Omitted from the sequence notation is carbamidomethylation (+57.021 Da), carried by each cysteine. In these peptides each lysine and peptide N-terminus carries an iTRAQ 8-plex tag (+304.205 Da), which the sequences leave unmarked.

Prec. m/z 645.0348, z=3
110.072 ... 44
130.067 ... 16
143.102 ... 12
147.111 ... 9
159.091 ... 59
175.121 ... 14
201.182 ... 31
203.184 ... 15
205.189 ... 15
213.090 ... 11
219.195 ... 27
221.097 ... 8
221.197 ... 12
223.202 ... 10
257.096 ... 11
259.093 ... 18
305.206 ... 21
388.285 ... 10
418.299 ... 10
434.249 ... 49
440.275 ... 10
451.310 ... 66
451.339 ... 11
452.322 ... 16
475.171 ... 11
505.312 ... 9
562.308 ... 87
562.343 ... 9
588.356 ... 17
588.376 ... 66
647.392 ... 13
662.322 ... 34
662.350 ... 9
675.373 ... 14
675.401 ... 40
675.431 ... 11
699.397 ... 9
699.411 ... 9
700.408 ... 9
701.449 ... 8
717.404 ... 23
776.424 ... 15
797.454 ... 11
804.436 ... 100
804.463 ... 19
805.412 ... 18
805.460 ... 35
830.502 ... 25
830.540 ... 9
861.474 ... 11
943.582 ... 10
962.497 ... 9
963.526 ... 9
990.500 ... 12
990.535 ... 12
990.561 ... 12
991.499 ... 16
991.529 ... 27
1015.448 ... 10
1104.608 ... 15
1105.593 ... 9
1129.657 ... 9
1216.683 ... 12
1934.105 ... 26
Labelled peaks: y1 451.310, y2 588.376, y3 717.404, y4 830.502, y5 943.582, y6 1129.657, b1 434.249, b2 562.308, b3 675.401, b4 804.436, b5 990.535, b7 1216.683, y3-H2O 699.411, a3 647.392, imm(H) 110.072, imm(W) 159.091
Match: EQIEWLIEHK
Est. probability: 99%
Elemental formula: C75[13C]14H141N21[15N]2O24 | Share of listed intensity explained: 47% | Cleavages seen: 9 of 9 | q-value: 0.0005 | Protein match: Cullin-5 (CUL5, G1FQD7) | Protein positions: 755-764 | Taxon: Felis catus | Observed mass: 1932.083 Da | Order not fixed by the main ion series: none

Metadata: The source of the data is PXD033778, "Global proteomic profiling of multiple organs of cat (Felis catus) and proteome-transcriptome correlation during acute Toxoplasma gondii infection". The sample was taken from Felis catus. The sample: time: 7 days post-infection. Cleaved with trypsin. Acquisition was done on TripleTOF 5600.